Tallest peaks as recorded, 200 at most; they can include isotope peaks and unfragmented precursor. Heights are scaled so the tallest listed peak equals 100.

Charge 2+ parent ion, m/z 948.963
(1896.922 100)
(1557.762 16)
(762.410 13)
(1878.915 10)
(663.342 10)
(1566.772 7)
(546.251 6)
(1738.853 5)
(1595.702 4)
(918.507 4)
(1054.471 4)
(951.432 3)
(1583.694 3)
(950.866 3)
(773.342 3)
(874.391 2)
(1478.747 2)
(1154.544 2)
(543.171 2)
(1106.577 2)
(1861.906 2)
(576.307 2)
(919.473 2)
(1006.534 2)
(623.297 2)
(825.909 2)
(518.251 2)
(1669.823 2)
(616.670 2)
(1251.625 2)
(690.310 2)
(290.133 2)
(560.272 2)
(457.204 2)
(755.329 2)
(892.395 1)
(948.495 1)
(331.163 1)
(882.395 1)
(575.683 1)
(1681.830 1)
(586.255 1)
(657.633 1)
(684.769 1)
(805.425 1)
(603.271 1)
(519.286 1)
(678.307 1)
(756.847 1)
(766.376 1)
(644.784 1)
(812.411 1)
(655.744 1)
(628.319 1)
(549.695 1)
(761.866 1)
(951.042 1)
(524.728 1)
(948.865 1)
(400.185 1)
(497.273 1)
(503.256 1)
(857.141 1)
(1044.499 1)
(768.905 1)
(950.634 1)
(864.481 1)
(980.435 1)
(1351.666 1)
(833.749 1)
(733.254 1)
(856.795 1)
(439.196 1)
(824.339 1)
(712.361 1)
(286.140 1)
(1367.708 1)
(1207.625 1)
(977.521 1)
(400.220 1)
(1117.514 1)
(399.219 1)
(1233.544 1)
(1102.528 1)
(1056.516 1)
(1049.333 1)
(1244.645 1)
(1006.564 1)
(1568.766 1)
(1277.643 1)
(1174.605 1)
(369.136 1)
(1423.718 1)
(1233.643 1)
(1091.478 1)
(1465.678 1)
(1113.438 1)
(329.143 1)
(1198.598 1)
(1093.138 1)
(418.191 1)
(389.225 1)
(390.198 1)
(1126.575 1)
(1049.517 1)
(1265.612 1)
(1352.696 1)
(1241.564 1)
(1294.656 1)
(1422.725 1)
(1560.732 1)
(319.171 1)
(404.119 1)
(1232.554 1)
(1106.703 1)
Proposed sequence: SAATSGAGSTTSGVVSGSLGSR (99%)
Elemental formula: C74H129N25O33
Theoretical neutral mass: 1895.9185 Da
Bonds covered: 16 of 21
Protein's organism: Mus musculus
What each peak is:
  319.171 y3
  519.286 y5
  576.307 y6
  663.342 y7
  762.410 y8
  918.507 y10
  1106.577 y12
  1207.625 y13
  1294.656 y14
  1351.666 y15
  1422.725 y16
  1566.772 y18
  1738.853 y20
  331.163 b4
  418.191 b5
  546.251 b7
  603.271 b8
  690.310 b9
  892.395 b11
  1465.678 b18
  1277.643 y14-NH3
  825.909 y19-NH3^2+
  400.185 b5-H2O
  457.204 b6-H2O
  773.342 b10-H2O
  874.391 b11-H2O
  1117.514 b14-H2O
  1560.732 b19-H2O
  390.198 a5
  1896.922 p
  290.133 int. STT
  1423.718 y16 13C

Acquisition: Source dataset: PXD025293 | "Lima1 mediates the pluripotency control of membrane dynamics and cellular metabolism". Sample from Mus musculus. Cleavage enzyme: trypsin. The data come from timsTOF Pro. Peaks come from MaxQuant's processed lists, in which most multiply charged fragments are given as 1+.